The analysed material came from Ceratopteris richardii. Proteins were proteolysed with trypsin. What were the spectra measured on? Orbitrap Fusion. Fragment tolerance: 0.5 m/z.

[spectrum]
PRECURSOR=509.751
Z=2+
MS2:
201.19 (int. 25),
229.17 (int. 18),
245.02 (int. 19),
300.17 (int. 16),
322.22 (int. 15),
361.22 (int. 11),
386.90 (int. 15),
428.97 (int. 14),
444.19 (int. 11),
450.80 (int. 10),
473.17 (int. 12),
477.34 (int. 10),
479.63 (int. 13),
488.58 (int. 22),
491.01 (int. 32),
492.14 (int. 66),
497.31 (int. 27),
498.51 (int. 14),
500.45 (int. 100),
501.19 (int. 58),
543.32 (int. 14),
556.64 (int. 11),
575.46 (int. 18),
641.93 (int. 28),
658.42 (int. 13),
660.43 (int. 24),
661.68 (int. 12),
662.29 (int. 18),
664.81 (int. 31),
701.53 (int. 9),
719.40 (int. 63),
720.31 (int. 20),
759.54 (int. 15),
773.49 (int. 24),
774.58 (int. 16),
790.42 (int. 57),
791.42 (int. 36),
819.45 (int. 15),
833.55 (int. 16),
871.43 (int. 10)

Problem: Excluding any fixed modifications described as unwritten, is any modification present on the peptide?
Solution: No reportable modification.

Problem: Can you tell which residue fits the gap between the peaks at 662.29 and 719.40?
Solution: Subtraction gives 57.11, which matches the residue mass of glycine (G) (57.02).

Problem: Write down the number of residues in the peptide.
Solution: 9 residues long.

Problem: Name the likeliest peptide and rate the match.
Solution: DLAGSVDWR
Conf.: confident

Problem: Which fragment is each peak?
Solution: 361.22 is y2 | 575.46 is y4 | 662.29 is y5 | 719.40 is y6 | 790.42 is y7 | 229.17 is b2 | 300.17 is b3 | 444.19 is b5 | 543.32 is b6 | 658.42 is b7 | 201.19 is a2 | 500.45 is prec-H2O^2 | 720.31 is y6 iso1 | 791.42 is y7 iso1